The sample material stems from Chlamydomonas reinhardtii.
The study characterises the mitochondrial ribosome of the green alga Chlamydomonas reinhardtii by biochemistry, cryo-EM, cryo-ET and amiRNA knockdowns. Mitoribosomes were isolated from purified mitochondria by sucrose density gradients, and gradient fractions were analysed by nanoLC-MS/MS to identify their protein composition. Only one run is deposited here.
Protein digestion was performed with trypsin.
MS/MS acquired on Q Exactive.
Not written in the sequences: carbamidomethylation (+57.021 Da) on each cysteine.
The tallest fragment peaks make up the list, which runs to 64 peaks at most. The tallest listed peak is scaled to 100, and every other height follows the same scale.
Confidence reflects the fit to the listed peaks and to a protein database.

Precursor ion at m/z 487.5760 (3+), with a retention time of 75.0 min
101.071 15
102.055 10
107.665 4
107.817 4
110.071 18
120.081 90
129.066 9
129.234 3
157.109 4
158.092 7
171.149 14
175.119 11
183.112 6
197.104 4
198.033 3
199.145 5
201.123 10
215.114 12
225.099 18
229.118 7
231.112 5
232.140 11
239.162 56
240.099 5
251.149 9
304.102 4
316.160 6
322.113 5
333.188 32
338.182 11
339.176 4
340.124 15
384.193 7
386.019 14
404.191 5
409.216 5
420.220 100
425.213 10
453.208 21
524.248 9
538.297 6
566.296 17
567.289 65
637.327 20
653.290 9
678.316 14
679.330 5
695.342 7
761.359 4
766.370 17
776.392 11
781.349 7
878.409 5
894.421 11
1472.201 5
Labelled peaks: 175.119: y1, 232.140: y2, 333.188: y3, 420.220: y4, 567.289: y5, 695.342: y6, 229.118: b2, 453.208: b4, 566.296: b5, 637.327: b6, 766.370: b7, 894.421: b8, 157.109: y1-H2O, 158.092: y1-NH3, 215.114: y2-NH3, 316.160: y3-NH3, 678.316: y6-NH3, 339.176: y6-H2O^2, 878.409: y8-NH3, 201.123: a2, 425.213: a4, 538.297: a5, 197.104: int(SH-CO), 225.099: int(SH), 251.149: int(HL), 322.113: int(DSH-H2O), 338.182: int(SHL), 340.124: int(DSH), 409.216: int(SHLA), 101.071: immonium Q, 102.055: immonium E, 110.071: immonium H, 120.081: immonium F
Best match: LDSHLAEQFSTGR (99%)
Error: +0.4 ppm
Source protein: 40S ribosomal protein S8 (CHLRE_06g272800v5, A8HVQ1)
Observed mass: 1459.706 Da